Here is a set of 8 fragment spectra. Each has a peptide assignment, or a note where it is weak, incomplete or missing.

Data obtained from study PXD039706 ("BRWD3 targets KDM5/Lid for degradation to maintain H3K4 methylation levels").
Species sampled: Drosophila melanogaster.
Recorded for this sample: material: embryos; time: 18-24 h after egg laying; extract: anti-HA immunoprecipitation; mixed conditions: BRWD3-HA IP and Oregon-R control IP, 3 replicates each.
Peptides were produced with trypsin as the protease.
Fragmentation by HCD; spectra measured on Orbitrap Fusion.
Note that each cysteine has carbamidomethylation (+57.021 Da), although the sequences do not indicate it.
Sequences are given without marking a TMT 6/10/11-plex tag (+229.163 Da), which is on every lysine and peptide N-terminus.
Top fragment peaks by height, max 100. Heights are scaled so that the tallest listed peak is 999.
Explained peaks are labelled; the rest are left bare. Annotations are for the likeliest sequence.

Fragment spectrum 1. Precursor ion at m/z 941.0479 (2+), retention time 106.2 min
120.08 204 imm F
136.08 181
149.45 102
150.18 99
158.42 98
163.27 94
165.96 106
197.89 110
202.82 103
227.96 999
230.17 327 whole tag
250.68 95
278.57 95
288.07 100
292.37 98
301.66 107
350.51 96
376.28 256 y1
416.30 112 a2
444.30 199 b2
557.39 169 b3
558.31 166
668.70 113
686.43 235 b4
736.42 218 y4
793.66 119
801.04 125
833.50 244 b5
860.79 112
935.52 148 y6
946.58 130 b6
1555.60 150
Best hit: TLIEFIAQSICK
Posterior probability: 99%
Molecular formula: C80[13C]8H147N17[15N]2O23S
Backbone bonds with an ion: 7 of 11
Species: Drosophila melanogaster
Order not shown by the fragments: T1-L2, A7-Q8, S9-C11

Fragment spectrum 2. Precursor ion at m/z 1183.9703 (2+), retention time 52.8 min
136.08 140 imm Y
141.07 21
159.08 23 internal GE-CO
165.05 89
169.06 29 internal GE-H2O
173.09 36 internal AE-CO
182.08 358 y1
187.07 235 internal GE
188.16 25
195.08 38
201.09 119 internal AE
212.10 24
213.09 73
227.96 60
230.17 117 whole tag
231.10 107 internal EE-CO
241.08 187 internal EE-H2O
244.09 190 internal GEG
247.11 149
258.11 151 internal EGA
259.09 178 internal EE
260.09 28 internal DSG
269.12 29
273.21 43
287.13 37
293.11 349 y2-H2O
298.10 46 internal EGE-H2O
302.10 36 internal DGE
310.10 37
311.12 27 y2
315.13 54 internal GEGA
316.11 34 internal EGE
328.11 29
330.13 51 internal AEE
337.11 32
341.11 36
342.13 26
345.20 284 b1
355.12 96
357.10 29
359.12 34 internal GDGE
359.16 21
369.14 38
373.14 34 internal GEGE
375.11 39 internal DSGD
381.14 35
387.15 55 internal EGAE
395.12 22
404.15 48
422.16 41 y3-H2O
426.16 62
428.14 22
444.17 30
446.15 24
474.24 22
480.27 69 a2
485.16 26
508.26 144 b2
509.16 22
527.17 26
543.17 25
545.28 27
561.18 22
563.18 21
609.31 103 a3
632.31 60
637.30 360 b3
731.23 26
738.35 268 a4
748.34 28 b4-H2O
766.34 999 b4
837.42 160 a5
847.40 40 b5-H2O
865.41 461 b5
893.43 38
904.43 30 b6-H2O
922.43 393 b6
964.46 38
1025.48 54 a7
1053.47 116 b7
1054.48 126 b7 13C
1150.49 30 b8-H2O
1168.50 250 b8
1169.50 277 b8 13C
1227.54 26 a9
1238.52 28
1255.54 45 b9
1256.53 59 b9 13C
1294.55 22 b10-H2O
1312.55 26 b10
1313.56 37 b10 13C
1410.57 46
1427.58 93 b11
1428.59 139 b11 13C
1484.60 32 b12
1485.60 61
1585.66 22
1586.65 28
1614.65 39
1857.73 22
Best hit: DYEEVGMDSGDGEGEGAEEY
Posterior probability: 99%
Molecular formula: C94[13C]4H140N21[15N]O44S
Backbone bonds with an ion: 14 of 19
Order not shown by the fragments: E13-E18

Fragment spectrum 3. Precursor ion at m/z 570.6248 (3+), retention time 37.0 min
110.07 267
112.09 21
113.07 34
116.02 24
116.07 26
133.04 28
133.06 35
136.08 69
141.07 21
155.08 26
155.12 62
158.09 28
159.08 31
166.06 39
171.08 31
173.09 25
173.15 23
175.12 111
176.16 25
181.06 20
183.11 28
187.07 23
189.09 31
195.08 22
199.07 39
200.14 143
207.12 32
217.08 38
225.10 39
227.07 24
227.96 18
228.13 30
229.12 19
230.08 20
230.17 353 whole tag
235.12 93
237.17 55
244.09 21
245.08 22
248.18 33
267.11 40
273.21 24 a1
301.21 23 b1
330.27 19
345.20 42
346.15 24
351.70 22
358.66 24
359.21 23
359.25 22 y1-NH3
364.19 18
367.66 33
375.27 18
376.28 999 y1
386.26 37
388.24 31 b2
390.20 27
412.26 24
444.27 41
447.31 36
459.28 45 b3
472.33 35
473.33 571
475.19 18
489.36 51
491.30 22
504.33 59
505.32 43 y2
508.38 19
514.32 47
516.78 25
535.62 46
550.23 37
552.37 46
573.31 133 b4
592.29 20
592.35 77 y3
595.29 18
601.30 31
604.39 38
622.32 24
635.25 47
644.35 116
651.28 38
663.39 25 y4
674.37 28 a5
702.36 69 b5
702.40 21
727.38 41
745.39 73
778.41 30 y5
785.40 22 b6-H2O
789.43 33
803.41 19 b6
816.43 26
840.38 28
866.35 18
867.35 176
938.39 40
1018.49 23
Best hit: ASANETEDASEK
Posterior probability: 99%
Molecular formula: C64[13C]8H118N16[15N]2O29
Backbone bonds with an ion: 11 of 11
Order not shown by the fragments: none

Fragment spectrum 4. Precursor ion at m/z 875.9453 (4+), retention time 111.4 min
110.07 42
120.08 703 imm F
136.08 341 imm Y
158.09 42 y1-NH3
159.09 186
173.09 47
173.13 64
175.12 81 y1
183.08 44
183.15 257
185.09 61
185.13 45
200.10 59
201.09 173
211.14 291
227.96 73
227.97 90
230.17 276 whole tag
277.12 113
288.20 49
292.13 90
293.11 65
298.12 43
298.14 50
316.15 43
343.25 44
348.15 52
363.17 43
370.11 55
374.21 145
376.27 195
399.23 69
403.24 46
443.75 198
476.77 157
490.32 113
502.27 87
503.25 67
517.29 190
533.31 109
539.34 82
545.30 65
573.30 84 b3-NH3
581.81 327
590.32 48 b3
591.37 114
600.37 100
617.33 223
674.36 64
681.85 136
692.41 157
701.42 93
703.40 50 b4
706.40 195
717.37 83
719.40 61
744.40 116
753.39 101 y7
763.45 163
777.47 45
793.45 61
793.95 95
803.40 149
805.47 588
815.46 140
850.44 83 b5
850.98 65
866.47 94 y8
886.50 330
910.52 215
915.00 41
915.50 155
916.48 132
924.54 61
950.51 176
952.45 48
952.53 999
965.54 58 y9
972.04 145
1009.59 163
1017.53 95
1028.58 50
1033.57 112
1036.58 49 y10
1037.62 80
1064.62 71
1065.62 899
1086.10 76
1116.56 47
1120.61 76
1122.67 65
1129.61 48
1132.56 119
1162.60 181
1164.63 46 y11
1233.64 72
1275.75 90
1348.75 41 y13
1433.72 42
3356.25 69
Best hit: MTQIM[Oxidation]FETFNSPAM[Oxidation]YVAIQAVLSLYASGR
Posterior probability: 75%
Other contenders: M[Oxidation]TQIMFETFNSPAM[Oxidation]YVAIQAVLSLYASGR (10%)
The fragments leave the site open.

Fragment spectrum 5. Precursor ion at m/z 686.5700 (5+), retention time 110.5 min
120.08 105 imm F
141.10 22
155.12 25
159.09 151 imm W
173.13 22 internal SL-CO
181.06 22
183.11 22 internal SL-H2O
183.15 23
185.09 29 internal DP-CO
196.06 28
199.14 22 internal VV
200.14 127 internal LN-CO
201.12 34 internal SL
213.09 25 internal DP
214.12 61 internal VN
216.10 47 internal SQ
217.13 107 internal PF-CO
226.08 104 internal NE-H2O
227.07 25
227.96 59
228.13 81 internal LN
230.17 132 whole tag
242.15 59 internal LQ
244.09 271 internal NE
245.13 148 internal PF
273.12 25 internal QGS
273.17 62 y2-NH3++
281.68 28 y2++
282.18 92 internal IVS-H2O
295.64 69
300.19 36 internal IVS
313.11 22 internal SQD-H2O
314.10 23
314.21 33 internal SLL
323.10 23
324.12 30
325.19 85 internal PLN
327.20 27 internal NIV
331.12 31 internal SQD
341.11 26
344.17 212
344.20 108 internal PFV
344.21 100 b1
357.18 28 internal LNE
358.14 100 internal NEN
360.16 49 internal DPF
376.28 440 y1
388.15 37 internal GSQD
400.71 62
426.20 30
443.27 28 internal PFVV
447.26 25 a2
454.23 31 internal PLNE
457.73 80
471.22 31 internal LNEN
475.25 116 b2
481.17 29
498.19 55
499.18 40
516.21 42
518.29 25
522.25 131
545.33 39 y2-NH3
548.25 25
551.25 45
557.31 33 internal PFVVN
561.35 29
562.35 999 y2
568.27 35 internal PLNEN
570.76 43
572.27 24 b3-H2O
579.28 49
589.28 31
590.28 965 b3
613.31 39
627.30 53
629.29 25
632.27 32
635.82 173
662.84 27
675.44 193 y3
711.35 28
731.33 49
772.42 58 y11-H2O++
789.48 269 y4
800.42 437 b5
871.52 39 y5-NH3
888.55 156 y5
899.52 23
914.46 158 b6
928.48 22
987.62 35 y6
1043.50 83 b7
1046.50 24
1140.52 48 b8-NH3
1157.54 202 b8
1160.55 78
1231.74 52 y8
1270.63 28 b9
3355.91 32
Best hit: NMDPLNENIVSLLQGSQDPFVVNIWK
Posterior probability: 99%
Molecular formula: C149[13C]8H248N36[15N]2O45S
Backbone bonds with an ion: 15 of 25
Order not shown by the fragments: P4-L5, V10-D18, P19-F20

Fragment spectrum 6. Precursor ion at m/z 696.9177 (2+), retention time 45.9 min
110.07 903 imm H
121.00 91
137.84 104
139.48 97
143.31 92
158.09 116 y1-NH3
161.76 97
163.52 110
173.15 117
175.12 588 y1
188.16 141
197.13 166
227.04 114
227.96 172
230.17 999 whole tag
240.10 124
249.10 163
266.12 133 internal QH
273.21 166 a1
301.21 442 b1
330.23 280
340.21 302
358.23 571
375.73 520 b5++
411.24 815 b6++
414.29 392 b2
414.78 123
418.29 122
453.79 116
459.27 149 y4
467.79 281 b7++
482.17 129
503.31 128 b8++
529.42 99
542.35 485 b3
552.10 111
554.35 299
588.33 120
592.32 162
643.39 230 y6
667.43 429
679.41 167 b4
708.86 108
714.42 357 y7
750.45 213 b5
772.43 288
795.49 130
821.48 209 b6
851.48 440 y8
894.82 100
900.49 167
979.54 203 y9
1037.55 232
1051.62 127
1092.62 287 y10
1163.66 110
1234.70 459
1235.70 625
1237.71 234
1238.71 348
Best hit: ALQHAALAVNR
Posterior probability: 99%
Molecular formula: C58[13C]4H106N19[15N]O16
Backbone bonds with an ion: 9 of 10
Species: Drosophila melanogaster
Order not shown by the fragments: V9-N10

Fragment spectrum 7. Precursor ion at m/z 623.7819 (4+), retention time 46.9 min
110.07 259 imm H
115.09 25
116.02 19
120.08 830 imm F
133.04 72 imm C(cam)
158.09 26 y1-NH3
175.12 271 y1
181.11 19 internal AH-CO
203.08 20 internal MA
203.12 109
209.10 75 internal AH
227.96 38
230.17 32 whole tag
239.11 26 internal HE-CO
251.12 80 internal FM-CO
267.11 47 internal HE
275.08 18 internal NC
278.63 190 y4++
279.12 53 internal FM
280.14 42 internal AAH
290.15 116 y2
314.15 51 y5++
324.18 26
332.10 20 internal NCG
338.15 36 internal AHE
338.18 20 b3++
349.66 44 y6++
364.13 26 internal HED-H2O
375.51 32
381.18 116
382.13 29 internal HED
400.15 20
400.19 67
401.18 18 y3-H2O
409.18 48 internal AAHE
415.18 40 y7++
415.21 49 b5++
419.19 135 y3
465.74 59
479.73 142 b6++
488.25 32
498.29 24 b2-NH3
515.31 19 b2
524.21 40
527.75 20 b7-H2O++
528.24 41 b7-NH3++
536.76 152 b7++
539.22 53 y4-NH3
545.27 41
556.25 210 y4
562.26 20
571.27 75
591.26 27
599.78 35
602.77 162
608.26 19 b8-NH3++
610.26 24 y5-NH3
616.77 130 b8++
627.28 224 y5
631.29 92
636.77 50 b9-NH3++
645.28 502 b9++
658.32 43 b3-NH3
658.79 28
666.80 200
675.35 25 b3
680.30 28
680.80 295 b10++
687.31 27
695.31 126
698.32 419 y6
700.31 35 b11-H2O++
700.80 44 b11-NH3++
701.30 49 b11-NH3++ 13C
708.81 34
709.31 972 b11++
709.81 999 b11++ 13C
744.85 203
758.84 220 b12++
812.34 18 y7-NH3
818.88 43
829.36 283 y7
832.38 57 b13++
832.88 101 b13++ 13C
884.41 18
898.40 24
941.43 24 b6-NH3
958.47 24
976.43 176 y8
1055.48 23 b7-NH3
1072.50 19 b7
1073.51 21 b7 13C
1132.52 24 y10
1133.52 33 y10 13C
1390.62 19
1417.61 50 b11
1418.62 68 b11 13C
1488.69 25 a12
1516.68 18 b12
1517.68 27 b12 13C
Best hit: RECPGENCGAGVFMAAHEDR
Posterior probability: 99%
Molecular formula: C98[13C]4H159N32[15N]O34S3
Backbone bonds with an ion: 17 of 19
Species: Drosophila melanogaster
Order not shown by the fragments: R1-E2, P4-G5

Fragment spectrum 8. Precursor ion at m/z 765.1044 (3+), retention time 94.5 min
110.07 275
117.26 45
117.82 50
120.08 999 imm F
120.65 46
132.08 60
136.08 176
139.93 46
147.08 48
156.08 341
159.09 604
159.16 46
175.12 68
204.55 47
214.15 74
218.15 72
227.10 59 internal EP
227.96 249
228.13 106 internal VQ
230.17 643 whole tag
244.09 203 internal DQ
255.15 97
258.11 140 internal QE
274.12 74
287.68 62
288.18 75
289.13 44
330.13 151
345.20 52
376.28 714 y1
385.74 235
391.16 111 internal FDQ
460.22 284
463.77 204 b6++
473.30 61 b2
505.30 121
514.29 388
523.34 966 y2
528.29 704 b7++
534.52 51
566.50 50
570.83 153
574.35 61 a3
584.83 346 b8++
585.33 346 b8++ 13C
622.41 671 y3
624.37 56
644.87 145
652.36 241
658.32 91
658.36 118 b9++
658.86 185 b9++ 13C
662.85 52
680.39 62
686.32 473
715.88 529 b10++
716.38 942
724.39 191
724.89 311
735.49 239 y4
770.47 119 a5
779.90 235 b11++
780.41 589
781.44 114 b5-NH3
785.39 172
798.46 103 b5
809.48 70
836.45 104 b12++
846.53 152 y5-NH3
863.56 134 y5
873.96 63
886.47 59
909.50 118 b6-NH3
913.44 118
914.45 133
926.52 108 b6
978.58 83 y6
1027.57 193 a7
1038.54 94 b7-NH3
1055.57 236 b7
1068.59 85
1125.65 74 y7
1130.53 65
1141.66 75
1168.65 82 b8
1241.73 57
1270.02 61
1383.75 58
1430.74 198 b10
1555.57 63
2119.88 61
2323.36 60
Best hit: SREPVQELFDQLVFK
Posterior probability: 99%
Molecular formula: C100[13C]8H171N23[15N]2O29
Backbone bonds with an ion: 11 of 14
Species: Drosophila melanogaster
Order not shown by the fragments: S1-R2, E3-V5